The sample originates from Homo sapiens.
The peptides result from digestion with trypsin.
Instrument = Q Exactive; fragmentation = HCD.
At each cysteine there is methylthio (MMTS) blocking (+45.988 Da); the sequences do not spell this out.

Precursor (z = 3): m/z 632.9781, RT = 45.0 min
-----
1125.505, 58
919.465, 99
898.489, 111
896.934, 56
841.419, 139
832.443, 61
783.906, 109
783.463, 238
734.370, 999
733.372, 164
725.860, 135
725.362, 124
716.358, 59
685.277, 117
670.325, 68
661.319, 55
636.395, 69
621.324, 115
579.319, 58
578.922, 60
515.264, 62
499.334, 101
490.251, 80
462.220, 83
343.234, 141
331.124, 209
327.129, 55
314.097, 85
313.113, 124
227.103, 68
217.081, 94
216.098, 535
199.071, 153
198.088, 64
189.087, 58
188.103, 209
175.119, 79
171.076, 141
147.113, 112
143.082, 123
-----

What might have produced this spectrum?
1. NTDVPESQQN(+0.98)FHRPVK	probable, 95%

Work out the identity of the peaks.
* 147.113 = y1
* 188.103 = a2
* 189.087 = TD-CO internal
* 198.088 = b2-H2O
* 199.071 = b2-NH3
* 216.098 = b2
* 217.081 = TD internal
* 227.103 = PE internal
* 313.113 = b3-H2O
* 314.097 = b3-NH3
* 331.124 = b3
* 343.234 = y3
* 499.334 = y4
* 621.324 = y10++
* 636.395 = y5
* 685.277 = PESQQN(+0.98) internal
* 725.362 = y12-H2O++
* 725.860 = y12-NH3++
* 734.370 = y12++
* 783.463 = y6
* 783.906 = y13++
* 841.419 = y14++
* 898.489 = y7